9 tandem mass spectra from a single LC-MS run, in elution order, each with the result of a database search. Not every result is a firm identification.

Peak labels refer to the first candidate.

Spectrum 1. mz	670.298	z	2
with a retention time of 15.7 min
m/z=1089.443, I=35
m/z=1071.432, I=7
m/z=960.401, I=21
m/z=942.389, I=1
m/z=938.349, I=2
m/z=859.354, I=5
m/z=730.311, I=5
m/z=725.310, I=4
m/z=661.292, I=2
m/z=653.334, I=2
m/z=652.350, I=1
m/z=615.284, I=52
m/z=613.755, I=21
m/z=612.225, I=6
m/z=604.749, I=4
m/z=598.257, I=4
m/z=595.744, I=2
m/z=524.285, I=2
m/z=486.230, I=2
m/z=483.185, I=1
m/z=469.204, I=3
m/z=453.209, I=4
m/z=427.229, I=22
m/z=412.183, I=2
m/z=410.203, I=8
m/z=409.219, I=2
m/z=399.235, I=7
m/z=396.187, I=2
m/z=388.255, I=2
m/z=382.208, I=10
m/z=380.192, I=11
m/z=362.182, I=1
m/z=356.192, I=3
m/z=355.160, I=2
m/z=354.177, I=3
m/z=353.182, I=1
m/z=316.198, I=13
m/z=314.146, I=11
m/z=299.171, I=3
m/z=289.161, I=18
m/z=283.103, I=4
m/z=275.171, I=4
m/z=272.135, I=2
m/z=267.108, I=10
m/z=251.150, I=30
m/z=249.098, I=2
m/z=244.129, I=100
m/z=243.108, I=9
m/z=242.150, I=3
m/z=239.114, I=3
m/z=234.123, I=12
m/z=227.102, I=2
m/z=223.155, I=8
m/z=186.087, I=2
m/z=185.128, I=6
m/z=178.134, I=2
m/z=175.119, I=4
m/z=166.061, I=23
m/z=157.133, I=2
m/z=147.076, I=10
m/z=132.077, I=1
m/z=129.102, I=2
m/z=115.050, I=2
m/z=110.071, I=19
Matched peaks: 175.12 (y1) | 289.16 (y2) | 615.28 (y5) | 730.31 (y6) | 859.35 (y7) | 960.40 (y8) | 1089.44 (y9) | 613.76 (y10++) | 251.15 (b2) | 380.19 (b3) | 725.31 (b6) | 272.14 (y2-NH3) | 598.26 (y5-NH3) | 942.39 (y8-H2O) | 1071.43 (y9-H2O) | 604.75 (y10-H2O++) | 362.18 (b3-H2O) | 223.16 (a2) | 661.29 (prec-H2O++) | 239.11 (int(HE-CO)) | 249.10 (int(HE-H2O)) | 267.11 (int(HE)) | 110.07 (Imm-H)
Suggested sequence: IHETEDPNDNR 99%
Elemental formula: C53H82N18O23
Calculated mass: 1338.5800 Da
Share of listed intensity explained: 47%
Bond coverage: 8 of 10
Protein match: Sodium/potassium-transporting ATPase subunit alpha (ATP1A3, F1MR06)
Order not fixed by the main ion series: P7-D9

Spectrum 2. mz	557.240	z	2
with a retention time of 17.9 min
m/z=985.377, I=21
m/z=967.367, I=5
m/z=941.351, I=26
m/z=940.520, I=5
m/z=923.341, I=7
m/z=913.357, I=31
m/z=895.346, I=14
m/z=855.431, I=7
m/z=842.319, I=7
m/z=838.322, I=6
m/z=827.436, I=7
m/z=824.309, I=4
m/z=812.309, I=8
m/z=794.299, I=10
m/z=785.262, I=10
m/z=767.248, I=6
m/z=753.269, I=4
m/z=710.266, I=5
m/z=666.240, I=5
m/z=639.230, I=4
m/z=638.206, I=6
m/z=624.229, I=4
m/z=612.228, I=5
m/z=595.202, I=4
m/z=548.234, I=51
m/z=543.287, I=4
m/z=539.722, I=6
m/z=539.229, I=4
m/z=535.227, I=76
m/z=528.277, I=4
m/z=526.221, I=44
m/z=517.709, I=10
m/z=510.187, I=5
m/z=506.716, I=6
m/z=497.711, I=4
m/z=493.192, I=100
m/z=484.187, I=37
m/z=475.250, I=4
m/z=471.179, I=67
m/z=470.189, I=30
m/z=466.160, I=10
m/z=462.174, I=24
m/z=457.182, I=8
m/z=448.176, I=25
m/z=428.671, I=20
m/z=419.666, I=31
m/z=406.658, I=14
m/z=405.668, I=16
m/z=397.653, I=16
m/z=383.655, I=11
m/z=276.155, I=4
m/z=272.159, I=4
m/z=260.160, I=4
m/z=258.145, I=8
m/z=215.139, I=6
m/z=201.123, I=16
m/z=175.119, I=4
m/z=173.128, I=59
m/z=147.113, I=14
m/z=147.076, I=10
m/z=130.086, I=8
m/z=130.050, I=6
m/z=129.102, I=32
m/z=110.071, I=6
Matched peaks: 147.11 (y1) | 276.16 (y2) | 475.25 (y4) | 842.32 (y7) | 913.36 (y8) | 457.18 (y8++) | 506.72 (y9++) | 201.12 (b2) | 272.16 (b3) | 510.19 (b5) | 639.23 (b6) | 710.27 (b7) | 838.32 (b8) | 967.37 (b9) | 129.10 (y1-H2O) | 130.09 (y1-NH3) | 258.15 (y2-H2O) | 753.27 (y6-H2O) | 824.31 (y7-H2O) | 895.35 (y8-H2O) | 448.18 (y8-H2O++) | 497.71 (y9-H2O++) | 173.13 (a2) | 548.23 (prec-H2O++)
Suggested sequence: TVAAEEAQEK, carrying a calcium ion in place of two protons (+37.947 Da) at an undetermined site 90%
Protein match: S-arrestin (SAG, P08168)

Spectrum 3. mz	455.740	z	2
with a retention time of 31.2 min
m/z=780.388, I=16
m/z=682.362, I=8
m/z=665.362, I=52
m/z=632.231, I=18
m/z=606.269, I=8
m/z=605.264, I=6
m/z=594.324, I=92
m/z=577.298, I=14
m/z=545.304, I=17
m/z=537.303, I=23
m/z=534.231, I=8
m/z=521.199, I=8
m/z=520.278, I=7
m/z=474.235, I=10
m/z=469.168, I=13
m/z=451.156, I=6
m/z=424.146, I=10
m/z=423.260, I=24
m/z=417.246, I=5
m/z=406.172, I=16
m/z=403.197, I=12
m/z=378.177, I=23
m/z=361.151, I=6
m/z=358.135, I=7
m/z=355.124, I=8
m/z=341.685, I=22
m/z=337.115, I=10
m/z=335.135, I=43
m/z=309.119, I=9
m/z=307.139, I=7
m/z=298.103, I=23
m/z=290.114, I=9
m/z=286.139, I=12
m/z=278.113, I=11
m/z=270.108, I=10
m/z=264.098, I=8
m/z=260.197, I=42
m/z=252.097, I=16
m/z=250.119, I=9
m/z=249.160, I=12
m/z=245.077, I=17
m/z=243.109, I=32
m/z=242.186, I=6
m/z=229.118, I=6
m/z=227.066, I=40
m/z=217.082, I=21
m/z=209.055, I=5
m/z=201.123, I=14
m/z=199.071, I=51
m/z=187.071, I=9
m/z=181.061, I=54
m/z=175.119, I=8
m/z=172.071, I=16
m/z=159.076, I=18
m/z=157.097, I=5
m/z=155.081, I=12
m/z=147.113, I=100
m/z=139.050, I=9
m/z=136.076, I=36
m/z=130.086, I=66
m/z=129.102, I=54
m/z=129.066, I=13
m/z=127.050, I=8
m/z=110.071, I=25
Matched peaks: 175.12 (y1) | 417.25 (y3) | 545.30 (y4) | 682.36 (y5) | 341.69 (y5++) | 229.12 (b2) | 201.12 (a2) | 110.07 (Imm-H)
Suggested sequence: DLHQLER 40%

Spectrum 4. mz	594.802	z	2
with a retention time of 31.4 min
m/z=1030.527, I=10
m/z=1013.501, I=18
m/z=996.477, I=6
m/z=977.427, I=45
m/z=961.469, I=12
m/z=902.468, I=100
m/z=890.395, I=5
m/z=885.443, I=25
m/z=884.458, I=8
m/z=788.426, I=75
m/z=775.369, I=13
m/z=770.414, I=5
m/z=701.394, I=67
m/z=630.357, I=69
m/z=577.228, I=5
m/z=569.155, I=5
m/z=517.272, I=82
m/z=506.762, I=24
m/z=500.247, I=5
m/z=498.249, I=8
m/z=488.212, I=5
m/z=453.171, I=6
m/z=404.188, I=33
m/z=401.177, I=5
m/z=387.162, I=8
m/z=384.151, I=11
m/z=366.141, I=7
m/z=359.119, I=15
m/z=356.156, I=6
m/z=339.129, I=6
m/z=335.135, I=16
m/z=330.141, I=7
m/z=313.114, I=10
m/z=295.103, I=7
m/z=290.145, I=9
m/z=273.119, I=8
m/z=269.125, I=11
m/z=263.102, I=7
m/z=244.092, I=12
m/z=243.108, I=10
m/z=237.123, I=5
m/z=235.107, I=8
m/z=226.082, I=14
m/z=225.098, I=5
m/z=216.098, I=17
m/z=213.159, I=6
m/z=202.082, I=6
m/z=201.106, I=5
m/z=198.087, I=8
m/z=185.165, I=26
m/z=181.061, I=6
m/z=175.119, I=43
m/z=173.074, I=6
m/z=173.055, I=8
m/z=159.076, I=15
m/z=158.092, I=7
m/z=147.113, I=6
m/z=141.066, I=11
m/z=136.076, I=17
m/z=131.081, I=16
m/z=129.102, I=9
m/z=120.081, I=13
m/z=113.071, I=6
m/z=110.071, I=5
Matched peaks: 175.12 (y1) | 290.15 (y2) | 404.19 (y3) | 517.27 (y4) | 630.36 (y5) | 701.39 (y6) | 788.43 (y7) | 902.47 (y8) | 1030.53 (y9) | 159.08 (b2) | 401.18 (b4) | 488.21 (b5) | 158.09 (y1-NH3) | 273.12 (y2-NH3) | 387.16 (y3-NH3) | 500.25 (y4-NH3) | 770.41 (y7-H2O) | 884.46 (y8-H2O) | 885.44 (y8-NH3) | 1013.50 (y9-NH3) | 506.76 (y9-H2O++) | 141.07 (b2-H2O) | 269.13 (b3-H2O) | 384.15 (b4-NH3) | 996.48 (b10-H2O) | 131.08 (a2) | 198.09 (int(SQ-H2O)) | 202.08 (int(NS)) | 216.10 (int(SQ)) | 243.11 (int(QN)) | 330.14 (int(SQN))
Suggested sequence: ASQNSAIINDR 99%
Elemental formula: C47H81N17O19
Calculated mass: 1187.5895 Da
Share of listed intensity explained: 69%
Bond coverage: 9 of 10
Order not fixed by the main ion series: A1-S2

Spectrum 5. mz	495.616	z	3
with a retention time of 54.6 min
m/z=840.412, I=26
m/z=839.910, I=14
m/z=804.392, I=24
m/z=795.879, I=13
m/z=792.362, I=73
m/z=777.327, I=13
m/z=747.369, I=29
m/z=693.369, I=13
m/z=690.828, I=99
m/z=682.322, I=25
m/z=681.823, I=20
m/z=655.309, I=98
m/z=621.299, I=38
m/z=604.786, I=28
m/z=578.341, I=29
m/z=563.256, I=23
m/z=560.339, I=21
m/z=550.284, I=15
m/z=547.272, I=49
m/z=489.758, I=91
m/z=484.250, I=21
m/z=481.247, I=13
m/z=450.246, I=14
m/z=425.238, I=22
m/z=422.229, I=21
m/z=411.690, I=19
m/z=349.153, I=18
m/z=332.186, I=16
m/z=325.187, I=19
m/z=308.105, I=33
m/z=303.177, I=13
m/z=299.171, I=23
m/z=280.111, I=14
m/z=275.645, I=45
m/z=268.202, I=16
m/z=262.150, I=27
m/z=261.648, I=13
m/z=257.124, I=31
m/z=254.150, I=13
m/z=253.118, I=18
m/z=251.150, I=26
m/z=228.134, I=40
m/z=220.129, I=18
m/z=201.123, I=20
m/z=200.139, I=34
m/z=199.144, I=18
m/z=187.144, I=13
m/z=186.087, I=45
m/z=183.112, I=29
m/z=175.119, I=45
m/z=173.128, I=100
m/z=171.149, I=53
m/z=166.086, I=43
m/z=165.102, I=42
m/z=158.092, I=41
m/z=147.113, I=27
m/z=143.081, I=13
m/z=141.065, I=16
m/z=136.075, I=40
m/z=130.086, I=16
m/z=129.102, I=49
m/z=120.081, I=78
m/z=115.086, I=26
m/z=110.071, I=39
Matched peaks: 147.11 (y1) | 560.34 (y6) | 422.23 (b3) | 550.28 (b4) | 275.65 (b4++) | 332.19 (b5++) | 129.10 (y1-H2O) | 130.09 (y1-NH3) | 110.07 (Imm-H) | 136.08 (Imm-Y)
Suggested sequence: RQHQLYVGVLGSK 60%

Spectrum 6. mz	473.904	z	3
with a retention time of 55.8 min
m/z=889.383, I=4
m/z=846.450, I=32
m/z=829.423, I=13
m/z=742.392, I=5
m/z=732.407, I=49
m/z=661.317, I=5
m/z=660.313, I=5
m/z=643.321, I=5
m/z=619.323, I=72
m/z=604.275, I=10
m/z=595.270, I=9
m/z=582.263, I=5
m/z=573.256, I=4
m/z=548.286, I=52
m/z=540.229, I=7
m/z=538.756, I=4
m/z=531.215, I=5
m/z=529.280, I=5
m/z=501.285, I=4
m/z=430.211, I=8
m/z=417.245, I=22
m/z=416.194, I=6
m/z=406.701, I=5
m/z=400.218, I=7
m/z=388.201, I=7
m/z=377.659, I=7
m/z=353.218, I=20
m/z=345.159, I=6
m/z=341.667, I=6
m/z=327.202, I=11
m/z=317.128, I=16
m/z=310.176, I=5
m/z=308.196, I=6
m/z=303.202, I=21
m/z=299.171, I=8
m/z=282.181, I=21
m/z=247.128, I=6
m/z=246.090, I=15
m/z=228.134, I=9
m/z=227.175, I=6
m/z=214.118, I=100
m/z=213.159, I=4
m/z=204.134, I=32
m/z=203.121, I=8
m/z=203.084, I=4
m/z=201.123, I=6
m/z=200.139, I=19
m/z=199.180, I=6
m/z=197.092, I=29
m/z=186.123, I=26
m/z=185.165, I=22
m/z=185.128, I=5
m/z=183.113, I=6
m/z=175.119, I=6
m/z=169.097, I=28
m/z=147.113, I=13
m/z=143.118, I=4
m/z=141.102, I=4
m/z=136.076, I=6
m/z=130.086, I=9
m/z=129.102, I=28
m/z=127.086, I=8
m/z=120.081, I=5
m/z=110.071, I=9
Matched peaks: 147.11 (y1) | 538.76 (y10++) | 604.28 (y11++) | 213.16 (b2) | 129.10 (y1-H2O) | 130.09 (y1-NH3) | 200.14 (y2-H2O) | 201.12 (y2-NH3) | 595.27 (y11-H2O++) | 185.17 (a2) | 110.07 (Imm-H)
Suggested sequence: VIMVTGDHPITAK and a calcium ion in place of two protons (+37.947 Da), position not fixed by the fragments 40%

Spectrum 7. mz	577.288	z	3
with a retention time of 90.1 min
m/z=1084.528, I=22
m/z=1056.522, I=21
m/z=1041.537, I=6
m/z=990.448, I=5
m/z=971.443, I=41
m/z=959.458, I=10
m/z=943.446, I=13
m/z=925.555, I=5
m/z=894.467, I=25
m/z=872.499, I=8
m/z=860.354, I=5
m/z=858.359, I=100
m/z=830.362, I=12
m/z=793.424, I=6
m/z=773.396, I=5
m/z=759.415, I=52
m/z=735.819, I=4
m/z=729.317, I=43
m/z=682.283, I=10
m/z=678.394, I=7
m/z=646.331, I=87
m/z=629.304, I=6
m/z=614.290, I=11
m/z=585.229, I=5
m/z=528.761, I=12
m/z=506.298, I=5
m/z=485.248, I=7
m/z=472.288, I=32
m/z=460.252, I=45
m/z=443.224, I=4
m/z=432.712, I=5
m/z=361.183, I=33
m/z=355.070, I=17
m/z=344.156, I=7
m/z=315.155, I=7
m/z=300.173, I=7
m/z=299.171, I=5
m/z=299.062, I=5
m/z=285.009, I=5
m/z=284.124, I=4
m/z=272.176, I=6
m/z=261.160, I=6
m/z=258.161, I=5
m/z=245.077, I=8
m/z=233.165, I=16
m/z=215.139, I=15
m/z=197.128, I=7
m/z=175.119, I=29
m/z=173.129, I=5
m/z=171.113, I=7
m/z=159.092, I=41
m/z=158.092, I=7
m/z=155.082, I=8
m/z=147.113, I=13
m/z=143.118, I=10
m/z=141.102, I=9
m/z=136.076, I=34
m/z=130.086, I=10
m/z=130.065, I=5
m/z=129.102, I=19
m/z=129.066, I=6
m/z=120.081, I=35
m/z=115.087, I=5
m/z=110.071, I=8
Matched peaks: 175.12 (y1) | 361.18 (y3) | 460.25 (y4) | 646.33 (y5) | 759.42 (y6) | 872.50 (y7) | 485.25 (b4) | 614.29 (b5) | 729.32 (b6) | 858.36 (b7) | 971.44 (b8) | 1084.53 (b9) | 158.09 (y1-NH3) | 344.16 (y3-NH3) | 443.22 (y4-NH3) | 629.30 (y5-NH3) | 315.16 (y5-NH3++) | 830.36 (a7) | 943.45 (a8) | 245.08 (int(ED)) | 272.18 (int(LW-CO)) | 300.17 (int(LW)) | 159.09 (Imm-W)
Suggested sequence: NRDVEDEILWVGER 99%
Elemental formula: C74H116N22O26
Calculated mass: 1728.8431 Da
Share of listed intensity explained: 58%
Bond coverage: 9 of 13
Protein match: Spectrin beta chain (SPTBN1, A0A3Q1MXU7)
Order not fixed by the main ion series: N1-V4, G12-E13

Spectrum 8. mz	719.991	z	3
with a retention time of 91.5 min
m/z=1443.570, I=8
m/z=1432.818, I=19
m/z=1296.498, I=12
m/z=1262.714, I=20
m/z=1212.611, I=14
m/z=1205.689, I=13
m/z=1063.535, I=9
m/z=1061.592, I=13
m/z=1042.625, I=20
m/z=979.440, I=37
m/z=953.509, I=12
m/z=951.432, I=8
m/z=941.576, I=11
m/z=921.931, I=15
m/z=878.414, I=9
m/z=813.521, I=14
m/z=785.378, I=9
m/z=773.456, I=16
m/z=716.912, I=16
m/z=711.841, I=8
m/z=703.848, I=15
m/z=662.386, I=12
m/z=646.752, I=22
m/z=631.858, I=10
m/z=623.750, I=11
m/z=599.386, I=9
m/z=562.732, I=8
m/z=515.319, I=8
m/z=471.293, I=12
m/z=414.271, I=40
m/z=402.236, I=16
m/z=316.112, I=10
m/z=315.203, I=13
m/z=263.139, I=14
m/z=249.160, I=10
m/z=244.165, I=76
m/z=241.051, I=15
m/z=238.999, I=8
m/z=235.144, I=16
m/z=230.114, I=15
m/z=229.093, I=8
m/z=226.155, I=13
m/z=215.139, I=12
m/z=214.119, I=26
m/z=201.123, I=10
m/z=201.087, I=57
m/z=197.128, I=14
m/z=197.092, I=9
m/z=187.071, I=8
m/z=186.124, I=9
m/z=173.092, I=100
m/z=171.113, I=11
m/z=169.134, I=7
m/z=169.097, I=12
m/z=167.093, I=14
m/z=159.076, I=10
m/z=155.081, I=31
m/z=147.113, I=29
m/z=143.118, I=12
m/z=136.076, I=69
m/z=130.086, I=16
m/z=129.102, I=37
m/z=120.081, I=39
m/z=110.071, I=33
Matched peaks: 147.11 (y1) | 244.17 (y2) | 315.20 (y3) | 402.24 (y4) | 515.32 (y5) | 662.39 (y6) | 953.51 (y8) | 1212.61 (y10) | 703.85 (y11++) | 785.38 (y12++) | 878.41 (y14++) | 921.93 (y15++) | 979.44 (y16++) | 201.09 (b2) | 316.11 (b3) | 129.10 (y1-H2O) | 130.09 (y1-NH3) | 226.16 (y2-H2O) | 249.16 (y5-H2O++) | 173.09 (a2) | 159.08 (int(SA)) | 169.10 (int(AP)) | 187.07 (int(GE)) | 201.12 (int(LS)) | 235.14 (int(VY-CO)) | 263.14 (int(VY)) | 110.07 (Imm-H) | 120.08 (Imm-F) | 136.08 (Imm-Y)
Suggested sequence: AEDSGEYH[+57.0215]C[+57.0215]VYQFLSAPK 90%
Elemental formula: C95H136N24O32S
Calculated mass: 2156.9473 Da
Share of listed intensity explained: 60%
Bond coverage: 13 of 17
Protein match: Neuroplastin (NPTN, A0A3Q1LL79)
Order not fixed by the main ion series: A1-E2, G5-E6, C9-V10, Y11-Q12

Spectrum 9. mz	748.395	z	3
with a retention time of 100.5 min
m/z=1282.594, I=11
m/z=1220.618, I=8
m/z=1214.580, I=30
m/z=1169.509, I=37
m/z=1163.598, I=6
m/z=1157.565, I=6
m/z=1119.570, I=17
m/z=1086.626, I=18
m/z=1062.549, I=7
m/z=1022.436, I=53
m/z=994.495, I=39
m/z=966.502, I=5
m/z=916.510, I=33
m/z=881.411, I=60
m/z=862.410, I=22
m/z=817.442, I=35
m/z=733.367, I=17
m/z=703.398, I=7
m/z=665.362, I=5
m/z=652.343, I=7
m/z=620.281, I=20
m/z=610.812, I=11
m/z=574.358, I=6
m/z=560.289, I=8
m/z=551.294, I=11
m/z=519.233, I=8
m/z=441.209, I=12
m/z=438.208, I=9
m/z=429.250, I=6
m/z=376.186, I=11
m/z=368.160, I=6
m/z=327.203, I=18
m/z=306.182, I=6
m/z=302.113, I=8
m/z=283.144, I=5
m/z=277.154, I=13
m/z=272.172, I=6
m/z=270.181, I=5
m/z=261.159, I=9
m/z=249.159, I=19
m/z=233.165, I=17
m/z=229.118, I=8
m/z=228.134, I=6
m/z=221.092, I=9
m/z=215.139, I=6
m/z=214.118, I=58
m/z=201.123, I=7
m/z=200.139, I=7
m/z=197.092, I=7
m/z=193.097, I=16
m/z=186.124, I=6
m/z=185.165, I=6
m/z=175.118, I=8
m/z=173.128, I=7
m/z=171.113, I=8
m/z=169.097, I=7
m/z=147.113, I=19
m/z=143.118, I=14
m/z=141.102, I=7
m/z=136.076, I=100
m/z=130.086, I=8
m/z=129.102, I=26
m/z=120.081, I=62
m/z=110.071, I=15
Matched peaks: 147.11 (y1) | 574.36 (y5) | 703.40 (y6) | 817.44 (y7) | 916.51 (y8) | 214.12 (b2) | 438.21 (b4) | 551.29 (b5) | 652.34 (b6) | 881.41 (b9) | 441.21 (b9++) | 994.50 (b10) | 1157.57 (b11) | 1214.58 (b12) | 130.09 (y1-NH3) | 129.10 (a1) | 186.12 (a2) | 966.50 (a10) | 143.12 (int(GI-CO)) | 171.11 (int(GI)) | 173.13 (int(SL-CO)) | 193.10 (int(YG-CO)) | 201.12 (int(SL)) | 215.14 (int(IT)) | 221.09 (int(YG)) | 229.12 (int(DI)) | 249.16 (int(IY-CO)) | 270.18 (int(GIV)) | 277.15 (int(IY)) | 327.20 (int(IVN)) | 110.07 (Imm-H) | 136.08 (Imm-Y)
Suggested sequence: [+57.0215]-VGSHITGGDIYGIVNENSLIK 35%; or VGSH[+57.0215]ITGGDIYGIVNENSLIK 25%
The peaks do not settle the modification site.

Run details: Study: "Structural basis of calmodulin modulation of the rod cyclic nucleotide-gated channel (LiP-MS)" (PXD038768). Taxon: Bos taurus. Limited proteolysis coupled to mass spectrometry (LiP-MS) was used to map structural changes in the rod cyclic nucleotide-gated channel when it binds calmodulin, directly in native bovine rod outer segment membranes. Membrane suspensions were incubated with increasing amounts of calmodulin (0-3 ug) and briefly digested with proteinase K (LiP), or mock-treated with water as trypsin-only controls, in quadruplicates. The proteins underwent trypsin digestion. Fragmentation by HCD; spectra measured on Orbitrap Exploris 480.